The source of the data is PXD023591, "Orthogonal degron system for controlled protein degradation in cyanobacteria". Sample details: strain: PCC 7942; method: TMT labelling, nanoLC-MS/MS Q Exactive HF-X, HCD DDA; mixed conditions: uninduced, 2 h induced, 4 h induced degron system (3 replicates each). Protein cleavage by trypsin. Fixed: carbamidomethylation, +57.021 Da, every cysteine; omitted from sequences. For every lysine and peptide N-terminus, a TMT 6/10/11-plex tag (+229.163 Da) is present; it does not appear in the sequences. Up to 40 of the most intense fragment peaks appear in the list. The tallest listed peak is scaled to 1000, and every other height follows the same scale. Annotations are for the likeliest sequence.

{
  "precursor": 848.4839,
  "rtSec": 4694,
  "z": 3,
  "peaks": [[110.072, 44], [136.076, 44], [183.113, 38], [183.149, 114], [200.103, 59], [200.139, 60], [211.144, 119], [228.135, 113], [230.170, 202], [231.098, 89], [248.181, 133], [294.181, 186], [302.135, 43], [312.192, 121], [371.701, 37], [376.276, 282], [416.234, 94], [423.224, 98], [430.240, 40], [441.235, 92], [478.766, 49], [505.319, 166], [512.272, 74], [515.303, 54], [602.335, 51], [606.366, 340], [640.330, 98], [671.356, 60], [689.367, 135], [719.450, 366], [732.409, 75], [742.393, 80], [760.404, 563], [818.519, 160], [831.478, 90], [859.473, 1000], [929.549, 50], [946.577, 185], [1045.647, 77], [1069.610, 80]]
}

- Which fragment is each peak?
  y1 = 376.276; y2 = 505.319; y3 = 606.366; y4 = 719.450; y5 = 818.519; y6 = 946.577; y7 = 1045.647; b2 = 416.234; b3 = 515.303; b4 = 602.335; b5 = 689.367; b6 = 760.404; b7 = 859.473; b9 = 1069.610; y6-NH3 = 929.549; b5-H2O = 671.356; b6-H2O = 742.393; a6 = 732.409; a7 = 831.478; int. PL-CO = 183.149; int. AQ = 200.103; int. QV-CO = 200.139; int. PL = 211.144; int. QV = 228.135; int. TE = 231.098; int. PLT-H2O = 294.181; int. DVS = 302.135; int. PLT = 312.192; int. PLTE = 441.235; int. PLTEA = 512.272; int. PLTEAQ = 640.330; whole tag = 230.170

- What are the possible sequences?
  ADVSSAVPLTEAQVQVITEK
Probability correct: 99%
Alternatives: -

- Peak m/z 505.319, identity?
  For m/z 505.319, the assignment is y2: the last 2 residues (EK), charge 1+.

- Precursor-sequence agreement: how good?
  Calc. m/z 848.4826, error +1.5 ppm.

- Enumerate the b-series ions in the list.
  b2, b3, b4, b5, b6, b7 and b9.